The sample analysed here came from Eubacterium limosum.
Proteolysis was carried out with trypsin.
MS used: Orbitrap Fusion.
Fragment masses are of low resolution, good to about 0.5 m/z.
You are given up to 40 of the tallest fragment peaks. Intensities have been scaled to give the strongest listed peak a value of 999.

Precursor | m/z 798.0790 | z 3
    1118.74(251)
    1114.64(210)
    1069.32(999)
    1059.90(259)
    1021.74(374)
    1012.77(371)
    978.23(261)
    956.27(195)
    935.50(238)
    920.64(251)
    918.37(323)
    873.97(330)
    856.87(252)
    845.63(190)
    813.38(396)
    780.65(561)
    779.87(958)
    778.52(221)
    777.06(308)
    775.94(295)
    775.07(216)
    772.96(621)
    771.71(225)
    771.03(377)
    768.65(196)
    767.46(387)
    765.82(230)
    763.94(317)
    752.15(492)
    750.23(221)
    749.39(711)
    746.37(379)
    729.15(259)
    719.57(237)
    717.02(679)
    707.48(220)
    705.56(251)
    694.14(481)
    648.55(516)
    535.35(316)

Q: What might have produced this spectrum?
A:
1) GVVDYFAAHPEEAASVTLIAGFK 0.99

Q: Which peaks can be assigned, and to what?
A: 535.35 y5, 648.55 y6, 694.14 b13 2+, 717.02 y14 2+, 729.15 b14 2+, 746.37 y21 3+, 749.39 y7, 750.23 y7 M+1, 752.15 b7, 772.96 b15 2+, 856.87 y17 2+, 920.64 b18-H2O 2+, 935.50 y9, 1021.74 b20 2+, 1069.32 y20 2+, 1114.64 b22-H2O 2+, 1118.74 y21 2+

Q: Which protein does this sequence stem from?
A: Anaerobic sulfite reductase subunit B (B2M23_16115, A0AAC9W4I8), residues 118 to 140 (other genes whose proteins hold it: 2).